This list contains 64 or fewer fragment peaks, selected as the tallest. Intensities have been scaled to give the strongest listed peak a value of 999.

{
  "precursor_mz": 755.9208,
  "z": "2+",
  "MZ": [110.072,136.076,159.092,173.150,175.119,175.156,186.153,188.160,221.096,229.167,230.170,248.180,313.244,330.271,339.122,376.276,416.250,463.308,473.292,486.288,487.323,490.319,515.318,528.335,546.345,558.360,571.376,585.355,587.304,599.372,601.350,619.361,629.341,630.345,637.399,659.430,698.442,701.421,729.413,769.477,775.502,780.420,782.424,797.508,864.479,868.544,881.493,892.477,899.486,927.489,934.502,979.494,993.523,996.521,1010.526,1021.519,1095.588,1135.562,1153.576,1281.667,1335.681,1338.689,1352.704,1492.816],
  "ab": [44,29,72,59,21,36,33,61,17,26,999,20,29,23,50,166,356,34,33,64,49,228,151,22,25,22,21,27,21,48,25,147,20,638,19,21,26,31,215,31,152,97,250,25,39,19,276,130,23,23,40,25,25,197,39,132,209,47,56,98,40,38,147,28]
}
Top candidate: [TMT6plex]-WVDVYENK[TMT6plex]
P(correct): 99%
Modifications: a TMT 6/10/11-plex tag on the N-terminus and a TMT 6/10/11-plex tag on K8
Precursor error: +2.5 ppm
Bond coverage: 7 of 7
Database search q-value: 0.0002
Observed mass: 1509.827 Da
Residues whose order the peaks leave open: none
Peak assignments: 136.076 is Imm-Y, 159.092 is Imm-W, 230.170 is cleaved tag, 376.276 is y1, 416.250 is b1, 473.292 is y2-NH3, 487.323 is a2, 490.319 is y2, 515.318 is b2, 601.350 is y3-H2O, 619.361 is y3, 630.345 is b3, 701.421 is a4, 729.413 is b4, 782.424 is y4, 864.479 is a5, 881.493 is y5, 892.477 is b5, 979.494 is y6-NH3, 993.523 is a6, 996.521 is y6, 1021.519 is b6, 1095.588 is y7, 1135.562 is b7

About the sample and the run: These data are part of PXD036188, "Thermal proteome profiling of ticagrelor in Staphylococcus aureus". Source organism: Staphylococcus aureus. For digestion, trypsin was used. Instrument of acquisition: Q Exactive.